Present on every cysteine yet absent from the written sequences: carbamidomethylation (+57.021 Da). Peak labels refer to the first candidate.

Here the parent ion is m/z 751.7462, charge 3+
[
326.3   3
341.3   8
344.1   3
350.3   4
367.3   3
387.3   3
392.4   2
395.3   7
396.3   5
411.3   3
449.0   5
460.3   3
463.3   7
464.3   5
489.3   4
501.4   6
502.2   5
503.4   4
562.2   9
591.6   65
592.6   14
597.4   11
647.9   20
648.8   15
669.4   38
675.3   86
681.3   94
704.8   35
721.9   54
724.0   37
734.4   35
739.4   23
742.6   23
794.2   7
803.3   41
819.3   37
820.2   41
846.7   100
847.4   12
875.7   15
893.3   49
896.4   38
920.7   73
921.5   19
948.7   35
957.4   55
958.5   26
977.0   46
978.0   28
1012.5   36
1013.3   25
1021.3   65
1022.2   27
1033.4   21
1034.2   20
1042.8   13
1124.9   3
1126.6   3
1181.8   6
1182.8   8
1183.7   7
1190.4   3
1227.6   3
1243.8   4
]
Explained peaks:
501.4 → y4
1181.8 → y11
591.6 → y11^2
647.9 → y12^2
704.8 → y13^2
819.3 → y15^2
893.3 → y16^2
957.4 → y17^2
1021.3 → y18^2
681.3 → y18^3
341.3 → b3
734.4 → b13^2
387.3 → y3-NH3
597.4 → y5-NH3
Proposed sequence: IVQQM(+15.99)TEIIPGLQGDLPTKR
P(correct): 0.90
Not ruled out: n/a
Calculated monoisotopic mass: 2252.2199 Da | Precursor mass error: -1.4 ppm | Explained intensity: 33% | Backbone bonds with an ion: 9 of 19 | Neutral mass: 2252.217 Da

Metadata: organism=Arabidopsis thaliana. Digested with trypsin. The measurements were made on LTQ Orbitrap Velos. The fragment scans are low resolution (about ±0.5 m/z).